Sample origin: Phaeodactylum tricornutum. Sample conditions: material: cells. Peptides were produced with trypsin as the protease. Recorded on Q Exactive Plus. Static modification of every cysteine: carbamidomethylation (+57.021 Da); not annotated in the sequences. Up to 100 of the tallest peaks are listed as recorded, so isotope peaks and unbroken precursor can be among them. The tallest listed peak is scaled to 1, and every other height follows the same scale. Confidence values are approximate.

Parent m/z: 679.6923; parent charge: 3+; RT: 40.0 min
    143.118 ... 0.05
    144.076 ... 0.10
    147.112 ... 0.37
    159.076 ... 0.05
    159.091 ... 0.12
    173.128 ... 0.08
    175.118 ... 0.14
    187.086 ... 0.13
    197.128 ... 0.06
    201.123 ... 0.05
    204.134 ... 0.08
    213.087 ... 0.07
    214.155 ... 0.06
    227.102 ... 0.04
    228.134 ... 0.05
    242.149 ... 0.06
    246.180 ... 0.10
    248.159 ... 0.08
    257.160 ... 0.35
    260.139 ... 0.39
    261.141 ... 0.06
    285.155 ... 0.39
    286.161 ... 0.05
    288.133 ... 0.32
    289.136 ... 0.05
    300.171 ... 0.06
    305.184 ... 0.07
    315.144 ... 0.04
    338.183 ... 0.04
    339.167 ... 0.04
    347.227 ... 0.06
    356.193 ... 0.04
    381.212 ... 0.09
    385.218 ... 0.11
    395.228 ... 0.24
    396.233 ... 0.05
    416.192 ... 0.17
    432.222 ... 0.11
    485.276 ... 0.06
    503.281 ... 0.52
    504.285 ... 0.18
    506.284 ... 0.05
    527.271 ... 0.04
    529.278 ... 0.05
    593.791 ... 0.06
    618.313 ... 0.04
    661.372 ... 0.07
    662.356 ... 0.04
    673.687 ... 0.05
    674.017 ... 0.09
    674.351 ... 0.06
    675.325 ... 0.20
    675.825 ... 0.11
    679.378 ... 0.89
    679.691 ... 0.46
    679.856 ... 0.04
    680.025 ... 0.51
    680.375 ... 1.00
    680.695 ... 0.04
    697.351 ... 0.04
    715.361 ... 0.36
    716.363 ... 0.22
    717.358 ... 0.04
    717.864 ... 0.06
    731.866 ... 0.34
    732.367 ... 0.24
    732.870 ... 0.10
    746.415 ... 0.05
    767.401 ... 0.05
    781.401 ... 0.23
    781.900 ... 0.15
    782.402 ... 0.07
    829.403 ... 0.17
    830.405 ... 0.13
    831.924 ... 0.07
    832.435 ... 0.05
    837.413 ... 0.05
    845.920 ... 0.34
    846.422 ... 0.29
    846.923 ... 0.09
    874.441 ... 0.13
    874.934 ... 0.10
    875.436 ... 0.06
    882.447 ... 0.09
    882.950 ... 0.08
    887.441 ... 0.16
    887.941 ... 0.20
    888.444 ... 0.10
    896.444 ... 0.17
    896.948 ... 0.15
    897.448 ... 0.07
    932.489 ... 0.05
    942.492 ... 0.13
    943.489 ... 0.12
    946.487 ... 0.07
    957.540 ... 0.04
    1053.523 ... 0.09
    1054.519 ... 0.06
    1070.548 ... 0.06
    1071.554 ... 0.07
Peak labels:
| m/z | ion |
|---|---|
| 147.112 | y1 |
| 246.180 | y2 |
| 347.227 | y3 |
| 385.218 | b3 |
| 593.791 | b10(2+) |
| 661.372 | y11(2+) |
| 673.687 | p-H2O(3+) |
| 674.017 | p-NH3(3+) |
| 674.351 | p-NH3(3+)+i |
| 675.325 | b11(2+) |
| 675.825 | b11(2+)+i |
| 679.691 | p(3+) |
| 680.025 | p(3+)+i |
| 731.866 | b12(2+) |
| 732.367 | b12(2+)+i |
| 732.870 | b12(2+)+2i |
| 781.401 | b13(2+) |
| 781.900 | b13(2+)+i |
| 782.402 | b13(2+)+2i |
| 837.413 | b14-NH3(2+) |
| 845.920 | b14(2+) |
| 846.422 | b14(2+)+i |
| 846.923 | b14(2+)+2i |
| 887.441 | b15-H2O(2+) |
| 887.941 | b15-H2O(2+)+i |
| 888.444 | b15-H2O(2+)+2i |
| 896.444 | b15(2+) |
| 896.948 | b15(2+)+i |
| 897.448 | b15(2+)+2i |
Call: RIDESDRNVTYLVETVK
Assignment confidence: confident
Modifications: none
Chemical formula: C87H145N25O31
Matched intensity: 35%
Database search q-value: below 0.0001
Protein: Aminoacyl-transfer RNA synthetases class-II family profile domain-containing protein (PHATRDRAFT_44902, B7FW24)
Protein's organism: Phaeodactylum tricornutum
Order taken from the database: R1-D3, E4-D6, R7-T10
Probable co-eluting peptide: TWQLNPDPTTGK, charge 2, m/z 679.34; its peaks: y2 204.134, b2 288.133, b3 416.192, y5 503.281, b4 529.278, y7 715.361, y8 829.403, y9 942.492, y10 1070.548